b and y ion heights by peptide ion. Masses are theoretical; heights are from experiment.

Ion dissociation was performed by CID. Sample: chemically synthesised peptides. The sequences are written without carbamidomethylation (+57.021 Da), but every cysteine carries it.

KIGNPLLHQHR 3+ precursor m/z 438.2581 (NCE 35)
150.108	1	b3++
175.119	10	y1
207.129	1	b4++
242.186	2	b2
255.655	2	b5++
289.151	19	y4++
299.208	1	b3
312.178	9	y2
312.197	9	b6++
345.693	7	y5++
368.739	1	b7++
402.235	2	y6++
413.251	6	b4
437.269	1	b8++
440.236	1	y3
450.762	17	y7++
501.298	5	b9++
507.783	4	y8++
510.303	5	b5
536.294	100	y9++
569.828	9	b10++
577.295	24	y4
592.836	82	y10++
623.388	7	b6
690.379	12	y5
736.472	7	b7
803.464	1	y6
873.531	1	b8
900.516	1	y7
1001.589	1	b9
1014.559	1	y8

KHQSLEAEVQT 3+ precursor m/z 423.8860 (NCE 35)
120.066	1	y1
133.584	1	b2++
197.614	1	b3++
241.130	1	b4++
248.124	1	y2
266.161	3	b2
297.672	10	b5++
347.193	1	y3
362.193	10	b6++
394.220	3	b3
397.711	3	b7++
462.233	10	b8++
476.235	1	y4
481.252	1	b4
511.767	15	b9++
547.272	1	y5
571.278	1	y10++
575.796	100	b10++
594.336	2	b5
676.315	1	y6
723.378	1	b6
789.399	1	y7
794.416	1	b7
876.431	1	y8
923.458	1	b8
1004.490	1	y9
1022.527	1	b9

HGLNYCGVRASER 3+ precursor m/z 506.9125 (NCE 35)
175.119	4	y1
195.088	6	b2
196.100	1	y3++
211.611	1	b4++
231.619	1	y4++
293.143	1	b5++
304.162	1	y2
308.172	2	b3
359.204	1	y6++
373.158	1	b6++
387.714	1	y7++
391.194	1	y3
401.669	1	b7++
422.215	2	b4
451.203	1	b8++
462.231	2	y4
467.730	2	y8++
529.253	1	b9++
549.261	3	y9++
564.772	1	b10++
585.278	2	b5
606.283	16	y10++
608.288	1	b11++
618.332	1	y5
662.825	33	y11++
672.809	13	b12++
691.336	100	y12++
717.400	1	y6
745.309	1	b6
774.422	1	y7
802.330	1	b7
901.398	1	b8

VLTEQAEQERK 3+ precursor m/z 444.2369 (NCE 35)
147.113	1	y1
152.111	1	y2++
213.160	7	b2
216.632	1	y3++
280.661	1	y4++
303.214	1	y2
314.207	1	b3
345.182	1	y5++
380.701	1	y6++
432.257	2	y3
444.730	1	y7++
509.252	3	y8++
560.315	100	y4
571.309	1	b5
592.799	1	b10++
616.318	6	y10++
642.346	1	b6
689.358	1	y5
760.395	1	y6
771.388	1	b7
899.447	1	b8
1017.496	1	y8
1028.490	1	b9

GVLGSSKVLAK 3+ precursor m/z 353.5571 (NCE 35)
147.113	1	y1
157.097	8	b2
166.121	1	y3++
215.655	1	y4++
218.150	1	y2
270.181	2	b3
315.184	2	b7++
323.218	1	y6++
327.203	1	b4
331.234	1	y3
364.719	1	b8++
366.734	1	y7++
395.245	12	y8++
414.235	1	b5
421.261	1	b9++
430.302	2	y4
451.787	100	y9++
456.779	1	b10++
501.267	1	b6
501.321	1	y10++
558.397	1	y5
629.362	1	b7
645.429	1	y6
728.430	1	b8
732.461	1	y7
789.483	1	y8

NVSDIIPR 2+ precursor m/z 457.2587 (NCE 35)
175.119	1	y1
214.119	29	b2
249.674	1	y4++
272.172	12	y2
301.151	2	b3
307.187	1	y5++
350.703	1	y6++
385.256	12	y3
400.237	2	y7++
416.178	3	b4
498.340	5	y4
529.262	6	b5
613.367	9	y5
642.346	7	b6
700.399	100	y6
739.398	1	b7
799.467	1	y7

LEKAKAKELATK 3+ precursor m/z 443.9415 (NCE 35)
147.113	4	y1
186.118	1	b3++
243.134	12	b2
248.160	2	y2
319.198	2	y3
321.203	1	b6++
380.732	6	y7++
385.250	12	b7++
432.282	36	y4
480.298	18	y9++
506.314	4	b9++
541.832	2	b10++
544.345	100	y10++
561.324	11	y5
570.361	5	b5
592.356	18	b11++
608.867	33	y11++
689.419	2	y6
760.456	3	y7
769.493	1	b7
898.536	1	b8
959.588	1	y9

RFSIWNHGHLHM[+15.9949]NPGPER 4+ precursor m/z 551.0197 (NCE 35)
175.119	13	y1
196.108	1	b3++
201.111	4	y3++
278.148	45	y5++
304.162	5	y2
304.177	5	b2
314.496	3	b7+++
318.480	11	y8+++
333.503	10	b8+++
335.169	8	y6++
345.690	3	b5++
356.175	1	y9+++
379.190	3	b9+++
391.209	4	b3
401.214	29	y3
408.687	26	y7++
420.868	6	y11+++
458.236	42	y4
462.571	54	b11+++
466.555	34	y12+++
471.241	36	b7++
477.217	16	y8++
499.751	24	b8++
504.293	43	b4
504.569	43	y13+++
511.582	64	b12+++
555.289	54	y5
568.281	36	b9++
600.955	28	b15+++
602.288	25	y10++
604.290	3	y15+++
624.823	40	b10++
630.799	34	y11++
633.301	5	y16+++
633.306	5	b16+++
669.331	37	y6
676.320	31	b17+++
682.323	15	y17+++
690.372	18	b5
693.352	100	b11++
699.328	30	y12++
756.350	12	y13++
766.870	4	b12++
804.415	32	b6
816.367	21	y7
823.891	42	b13++
849.389	3	y14++
872.418	2	b14++
941.474	4	b7
953.426	4	y8
998.495	2	b8
1066.510	1	y9
1135.554	1	b9
1248.638	2	b10
1260.590	1	y11

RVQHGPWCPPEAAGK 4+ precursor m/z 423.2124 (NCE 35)
147.113	1	y1
173.608	1	y4++
174.436	1	b4+++
204.134	1	y2
238.129	1	y5++
256.177	1	b2
261.151	1	b4++
275.171	4	y3
286.656	1	y6++
287.821	7	b7+++
289.662	2	b5++
335.182	44	y7++
338.188	1	b6++
341.164	20	b8+++
346.208	22	y4
373.515	11	b9+++
405.866	7	b10+++
415.197	5	y8++
431.228	4	b7++
436.205	1	y12+++
448.880	22	b11+++
472.559	4	b12+++
475.251	6	y5
478.891	1	y13+++
496.238	2	b13+++
508.237	1	y9++
511.243	100	b8++
515.246	1	b14+++
521.294	3	b4
559.769	6	b9++
572.304	13	y6
578.316	1	b5
585.274	3	y11++
608.296	1	b10++
669.357	15	y7
672.817	5	b11++
675.369	1	b6
708.336	1	b12++
743.854	1	b13++
767.367	1	y14++
772.365	1	b14++
829.387	1	y8
861.448	1	b7

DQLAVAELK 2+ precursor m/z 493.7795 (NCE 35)
147.113	4	y1
244.093	52	b2
260.197	13	y2
280.176	1	y5++
357.177	23	b3
372.237	2	y7++
389.239	13	y3
428.214	21	b4
436.266	12	y8++
460.277	49	y4
527.282	19	b5
559.345	61	y5
598.320	9	b6
630.382	100	y6
727.362	10	b7
743.466	88	y7
840.446	11	b8
871.525	1	y8

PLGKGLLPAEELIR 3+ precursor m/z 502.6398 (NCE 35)
144.605	1	y2++
175.119	3	y1
201.147	1	y3++
211.144	5	b2
227.145	1	b5++
268.166	1	b3
283.687	1	b6++
288.203	8	y2
330.190	1	y5++
340.229	17	b7++
365.708	1	y6++
388.755	9	b8++
396.261	7	b4
401.287	11	y3
414.235	100	y7++
424.274	11	b9++
453.282	3	b5
470.777	13	y8++
488.795	15	b10++
527.319	1	y9++
530.330	21	y4
553.316	8	b11++
566.366	7	b6
609.858	4	b12++
619.877	1	y11++
648.388	41	y12++
659.372	29	y5
666.400	1	b13++
679.450	54	b7
704.930	16	y13++
730.409	17	y6
776.503	1	b8
827.462	29	y7
847.540	3	b9
940.546	1	y8
976.583	1	b10
1053.630	1	y9
1105.625	1	b11
1110.652	1	y10
1218.709	1	b12

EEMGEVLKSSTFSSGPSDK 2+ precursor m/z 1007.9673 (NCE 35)
349.172	1	y3
390.133	3	b3
446.225	5	y4
447.154	2	b4
463.217	1	y9++
502.242	3	b9++
503.246	15	y5
506.733	1	y10++
576.197	7	b5
590.278	14	y6
596.282	1	b11++
614.296	3	y12++
669.816	2	b12++
670.838	3	y13++
675.265	10	b6
677.310	25	y7
713.332	1	b13++
720.372	9	y14++
756.848	1	b14++
784.894	4	y15++
785.359	3	b15++
788.349	18	b7
813.404	13	y16++
824.378	16	y8
877.401	3	b17++
878.925	55	y17++
925.426	17	y9
934.915	24	b18++
943.446	53	y18++
1003.477	1	b9
1012.458	10	y10
1090.509	9	b10
1099.490	100	y11
1191.556	5	b11
1227.585	60	y12
1338.625	9	b12
1340.669	47	y13
1425.657	4	b13
1439.738	26	y14
1512.689	11	b14
1568.780	3	y15
1569.710	6	b15
1625.802	5	y16
1666.763	1	b16
1756.842	1	y17
1868.822	10	b18
1885.885	1	y18

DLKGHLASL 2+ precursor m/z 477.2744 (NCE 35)
219.134	19	y2
229.118	4	b2
276.150	1	b5++
290.171	3	y3
299.171	1	y6++
332.692	7	b6++
357.213	1	b3
363.219	6	y7++
368.211	20	b7++
403.255	20	y4
411.727	50	b8++
414.235	1	b4
419.761	100	y8++
540.314	1	y5
551.294	11	b5
597.336	8	y6
664.378	13	b6
725.430	9	y7
735.415	24	b7
822.447	4	b8
838.515	1	y8